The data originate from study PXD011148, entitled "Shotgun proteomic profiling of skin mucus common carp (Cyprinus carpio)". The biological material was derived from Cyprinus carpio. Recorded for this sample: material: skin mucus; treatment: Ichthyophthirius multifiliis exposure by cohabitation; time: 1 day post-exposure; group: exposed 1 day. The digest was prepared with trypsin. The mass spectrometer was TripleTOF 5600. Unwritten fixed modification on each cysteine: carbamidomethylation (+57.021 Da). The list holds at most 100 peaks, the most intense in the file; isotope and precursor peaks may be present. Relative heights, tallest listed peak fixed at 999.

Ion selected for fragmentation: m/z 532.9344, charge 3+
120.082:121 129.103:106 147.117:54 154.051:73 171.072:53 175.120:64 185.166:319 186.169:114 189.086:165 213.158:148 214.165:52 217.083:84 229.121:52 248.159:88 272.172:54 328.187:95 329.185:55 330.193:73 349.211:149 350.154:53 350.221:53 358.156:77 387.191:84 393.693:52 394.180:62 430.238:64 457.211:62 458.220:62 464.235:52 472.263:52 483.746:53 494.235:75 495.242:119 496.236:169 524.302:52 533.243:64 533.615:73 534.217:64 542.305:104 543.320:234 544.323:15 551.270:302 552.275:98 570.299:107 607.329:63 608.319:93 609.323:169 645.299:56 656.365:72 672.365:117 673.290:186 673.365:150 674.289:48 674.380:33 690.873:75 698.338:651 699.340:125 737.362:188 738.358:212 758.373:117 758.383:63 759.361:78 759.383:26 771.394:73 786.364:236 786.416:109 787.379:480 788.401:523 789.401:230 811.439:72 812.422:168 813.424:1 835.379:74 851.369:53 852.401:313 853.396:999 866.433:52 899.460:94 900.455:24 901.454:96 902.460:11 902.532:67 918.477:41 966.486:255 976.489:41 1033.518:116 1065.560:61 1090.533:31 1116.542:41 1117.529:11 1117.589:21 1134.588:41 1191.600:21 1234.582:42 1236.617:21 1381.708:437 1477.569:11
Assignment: SEGERNLLFSDTTK - high
Calculated monoisotopic mass: 1595.7791 Da | Cleavages seen: 8 of 13 | Precursor neutral mass: 1595.781 Da | Order not shown by the fragments: S1-E2, G3-N6, T13-K14
Annotated peaks:
120.082 imm. F
129.103 y1-H2O
189.086 a2
217.083 b2
248.159 y2
349.211 y3
393.693 b7^2
464.235 y4
551.270 y5
552.275 y5 iso1
645.299 a6
673.290 b6
674.289 b6 iso1
690.873 y12^2
698.338 y6
699.340 y6 iso1
758.383 a7
759.383 a7 iso1
786.364 b7
899.460 b8
1116.542 b10-NH3